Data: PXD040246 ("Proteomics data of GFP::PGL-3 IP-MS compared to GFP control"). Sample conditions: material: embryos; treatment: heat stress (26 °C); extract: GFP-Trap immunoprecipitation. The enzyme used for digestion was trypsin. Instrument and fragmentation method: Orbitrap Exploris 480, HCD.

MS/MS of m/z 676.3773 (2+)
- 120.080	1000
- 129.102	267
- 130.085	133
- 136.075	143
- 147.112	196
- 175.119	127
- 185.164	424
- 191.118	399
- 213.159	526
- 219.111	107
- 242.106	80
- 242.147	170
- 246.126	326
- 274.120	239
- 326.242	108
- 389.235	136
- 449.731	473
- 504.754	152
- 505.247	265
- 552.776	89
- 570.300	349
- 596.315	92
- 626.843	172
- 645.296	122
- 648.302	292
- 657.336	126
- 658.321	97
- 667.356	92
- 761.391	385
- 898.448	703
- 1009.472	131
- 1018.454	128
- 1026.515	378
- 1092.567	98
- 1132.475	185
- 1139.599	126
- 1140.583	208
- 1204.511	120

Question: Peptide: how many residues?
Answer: 11 residues in total.

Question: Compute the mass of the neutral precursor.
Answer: It is 1350.740 Da, since (m/z − 1.00728) × 2 gives that value.

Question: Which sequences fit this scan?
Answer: VILQHLSEAWR, probability 99%

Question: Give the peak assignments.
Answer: y(1) (175.12); a(2) (185.16); b(2) (213.16); internal LQ (242.15); b(3) (326.24); y(7)++ (449.73); y(8)-H2O++ (504.75); y(8)-NH3++ (505.25); y(9)++ (570.30); y(10)++ (626.84); y(5) (648.30); y(6) (761.39); y(7) (898.45); y(8)-NH3 (1009.47); y(8) (1026.52); y(9) (1139.60)

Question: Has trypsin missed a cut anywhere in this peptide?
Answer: No missed sites.

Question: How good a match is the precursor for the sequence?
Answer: m/z calculated: 676.3777. Resulting error: -0.6 ppm.

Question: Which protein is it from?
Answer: Pre-mRNA-splicing factor 8 homolog (prp-8, P34369), residues 700 to 710.